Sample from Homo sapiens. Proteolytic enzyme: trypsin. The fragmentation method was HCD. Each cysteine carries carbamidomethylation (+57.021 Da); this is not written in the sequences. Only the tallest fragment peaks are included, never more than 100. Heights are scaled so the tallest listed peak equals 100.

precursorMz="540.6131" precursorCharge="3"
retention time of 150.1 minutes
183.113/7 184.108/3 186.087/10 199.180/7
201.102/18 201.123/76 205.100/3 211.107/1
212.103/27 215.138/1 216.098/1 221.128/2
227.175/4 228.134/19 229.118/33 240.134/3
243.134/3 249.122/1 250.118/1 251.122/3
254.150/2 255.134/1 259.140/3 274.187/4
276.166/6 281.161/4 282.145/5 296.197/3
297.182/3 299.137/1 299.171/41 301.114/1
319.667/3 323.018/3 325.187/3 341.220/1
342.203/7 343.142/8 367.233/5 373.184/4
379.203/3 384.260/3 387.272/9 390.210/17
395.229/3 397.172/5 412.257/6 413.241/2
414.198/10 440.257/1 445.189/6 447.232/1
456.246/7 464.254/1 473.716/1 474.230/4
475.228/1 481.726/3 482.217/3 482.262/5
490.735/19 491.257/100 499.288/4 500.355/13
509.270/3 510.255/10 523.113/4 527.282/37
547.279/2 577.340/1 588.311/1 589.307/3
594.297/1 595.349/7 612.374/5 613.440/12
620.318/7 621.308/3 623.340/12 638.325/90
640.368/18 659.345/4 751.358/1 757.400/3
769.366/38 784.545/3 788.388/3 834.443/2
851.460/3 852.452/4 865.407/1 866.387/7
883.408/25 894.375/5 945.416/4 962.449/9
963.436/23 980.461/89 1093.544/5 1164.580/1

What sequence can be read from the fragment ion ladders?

Precursor (3+) at m/z 540.6131: neutral mass 1618.817 Da.

The y ladder begins at 19.018 (water plus a proton) and is read from the C-terminus:
y2 276.166: +257.148 = possibly E + K, or R + T (order not shown)
y3 390.210: +114.044 = N
y4 491.257: +101.047 = T
y5 638.325: +147.068 = F
y6 769.366: +131.041 = M
y7 883.408: +114.042 = N
y8 980.461: +97.053 = P
y9 1093.544: +113.083 = L/I
y10 1164.580: +71.036 = A
Delta mass, final y ion to intact peptide (MH+): 455.24 = an unread stretch

The b-ion series, read from the N-terminus, with a start of 1.007 (one proton):
b2 229.118: +228.111 = possibly D + L/I, or E + V, or M + P (order not shown)
b3 342.203: +113.085 = L/I
b4 456.246: +114.043 = N
b5 527.282: +71.036 = A
b6 640.368: +113.086 = L/I
b8 851.460: +211.092 = possibly N + P (order not shown)

So far the sequence reads <228.111>LNALPNMFTN<257.148>, with masses in place of the unread parts. I and L are not distinguished.

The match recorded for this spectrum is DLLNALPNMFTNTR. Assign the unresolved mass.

Gap 228.111 -> DL (228.111)
Gap 257.148 -> TR (257.149)
The peptide's calculated mass is 1618.814 Da.

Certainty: very strong, 99%
Annotated peaks:
int PN-CO: 184.108
int NA: 186.087
int LL-CO: 199.180
a2: 201.123
b2-H2O: 211.107
int PN: 212.103
int TN: 216.098
int FT-CO: 221.128
int LL: 227.175
int LN: 228.134
b2: 229.118
int FT: 249.122
y2-NH3: 259.140
y2: 276.166
int LNA: 299.171
y5++: 319.667
int LPN: 325.187
int LLN: 341.220
b3: 342.203
int PNM: 343.142
y3-NH3: 373.184
y3: 390.210
int LLNA: 412.257
b4: 456.246
y4-NH3: 474.230
y8-H2O++: 481.726
y8-NH3++: 482.217
y8++: 490.735
y4: 491.257
a5: 499.288
b5-H2O: 509.270
b5-NH3: 510.255
b5: 527.282
y9++: 547.279
a6: 612.374
y5-H2O: 620.318
b6-NH3: 623.340
y5: 638.325
b6: 640.368
y6-H2O: 751.358
y6: 769.366
b8-NH3: 834.443
b8: 851.460
y7-NH3: 866.387
y7: 883.408
y8-H2O: 962.449
y8-NH3: 963.436
y8: 980.461
y9: 1093.544
y10: 1164.580